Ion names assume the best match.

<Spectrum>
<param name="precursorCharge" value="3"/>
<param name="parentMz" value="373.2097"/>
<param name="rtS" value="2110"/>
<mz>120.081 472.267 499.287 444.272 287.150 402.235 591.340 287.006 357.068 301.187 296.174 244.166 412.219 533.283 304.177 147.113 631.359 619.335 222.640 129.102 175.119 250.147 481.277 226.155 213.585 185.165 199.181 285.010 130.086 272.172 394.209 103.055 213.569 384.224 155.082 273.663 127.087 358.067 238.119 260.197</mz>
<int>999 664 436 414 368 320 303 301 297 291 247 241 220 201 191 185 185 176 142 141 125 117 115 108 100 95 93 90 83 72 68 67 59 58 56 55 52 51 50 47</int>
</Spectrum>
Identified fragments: 120.081 [Imm-F]; 127.087 [internal GP-CO]; 129.102 [y1-H2O]; 130.086 [y1-NH3]; 147.113 [y1]; 155.082 [internal GP]; 226.155 [y2-H2O]; 244.166 [y2]; 250.147 [y5++]; 287.150 [b2-NH3]; 301.187 [y3]; 304.177 [b2]; 384.224 [y4-H2O]; 402.235 [y4]; 444.272 [a4]; 472.267 [b4]; 481.277 [y5-H2O]; 499.287 [y5]; 591.340 [a5]; 619.335 [b5]
Top candidate: FRPAFPTGPK
ID confidence: very strong
Runners-up: nothing close
Chemical formula: C54H80N14O12
Precursor mass error: -0.7 ppm
Bonds covered: 7 of 9
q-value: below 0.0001
Organism: Homo sapiens
Order not shown by the fragments: F1-R2, P3-A4

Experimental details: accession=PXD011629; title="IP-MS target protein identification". The sample: material: SDS-PAGE gel band of immunoprecipitate; treatment: immunoprecipitation with monoclonal antibody; extract: antibody pull-down, in-gel digest. The digesting enzyme was trypsin. Fragmentation technique: HCD.